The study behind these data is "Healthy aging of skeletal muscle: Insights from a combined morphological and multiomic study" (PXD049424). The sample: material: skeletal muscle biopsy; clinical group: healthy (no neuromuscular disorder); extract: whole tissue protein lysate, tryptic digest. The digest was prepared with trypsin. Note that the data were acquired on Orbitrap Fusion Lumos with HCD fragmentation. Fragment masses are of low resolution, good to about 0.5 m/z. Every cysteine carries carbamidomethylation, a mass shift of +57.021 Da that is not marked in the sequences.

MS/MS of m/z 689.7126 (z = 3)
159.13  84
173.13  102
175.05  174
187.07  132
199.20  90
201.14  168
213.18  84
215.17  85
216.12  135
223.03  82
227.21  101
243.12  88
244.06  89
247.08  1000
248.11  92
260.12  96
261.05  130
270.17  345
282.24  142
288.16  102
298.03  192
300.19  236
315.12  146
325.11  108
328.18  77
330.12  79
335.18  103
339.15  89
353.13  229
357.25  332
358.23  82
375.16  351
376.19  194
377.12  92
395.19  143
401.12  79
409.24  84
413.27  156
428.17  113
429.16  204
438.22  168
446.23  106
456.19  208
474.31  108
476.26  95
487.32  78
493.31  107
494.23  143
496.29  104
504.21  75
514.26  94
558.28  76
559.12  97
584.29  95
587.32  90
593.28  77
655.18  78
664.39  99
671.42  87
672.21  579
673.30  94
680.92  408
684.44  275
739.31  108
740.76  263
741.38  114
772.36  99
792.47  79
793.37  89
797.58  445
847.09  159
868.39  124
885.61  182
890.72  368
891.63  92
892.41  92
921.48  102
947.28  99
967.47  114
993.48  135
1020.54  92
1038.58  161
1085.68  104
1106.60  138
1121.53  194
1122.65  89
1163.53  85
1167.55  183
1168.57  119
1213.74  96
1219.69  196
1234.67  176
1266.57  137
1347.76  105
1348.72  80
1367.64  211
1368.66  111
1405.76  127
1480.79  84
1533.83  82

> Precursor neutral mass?
With 1.00728 as the proton mass, (m/z − 1.00728) × 3 = 2066.116 Da.

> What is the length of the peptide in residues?
19 residues in total.

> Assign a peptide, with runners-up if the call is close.
SSISVILTVEAVEHQVKPM, 99%

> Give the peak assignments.
| m/z | ion |
|---|---|
| 247.08 | y2 |
| 739.31 | y6 |
| 868.39 | y7 |
| 967.47 | y8 |
| 1038.58 | y9 |
| 1167.55 | y10 |
| 1266.57 | y11 |
| 1367.64 | y12 |
| 684.44 | y12^2 |
| 1480.79 | y13 |
| 741.38 | y13^2 |
| 890.72 | y16^2 |
| 947.28 | y17^2 |
| 175.05 | b2 |
| 288.16 | b3 |
| 587.32 | b6 |
| 401.12 | b8^2 |
| 357.25 | y3-H2O |
| 270.17 | b3-H2O |
| 260.12 | a3 |
| 446.23 | a5 |
| 375.16 | y3 or b4 |
| 456.19 | b5-H2O or y4-H2O |
| 474.31 | y4 or b5 |
| 584.29 | y10^2 or y5-H2O |
| 797.58 | y14^2 or b15^2 |
| 847.09 | y15^2 or b16^2 |
| 358.23 | y3-H2O+i |
| 1168.57 | y10+i |
| 1368.66 | y12+i |

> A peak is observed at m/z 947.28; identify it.
The ion observed at m/z 947.28 is y17^2. It represents the last 17 residues (ISVILTVEAVEHQVKPM), charge 2+.

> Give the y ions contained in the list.
y2, y6, y7, y8, y9, y10, y11, y12, y13, y16 and y17.

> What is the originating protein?
Titin (TTN, Q8WZ42), residues 1539 to 1557.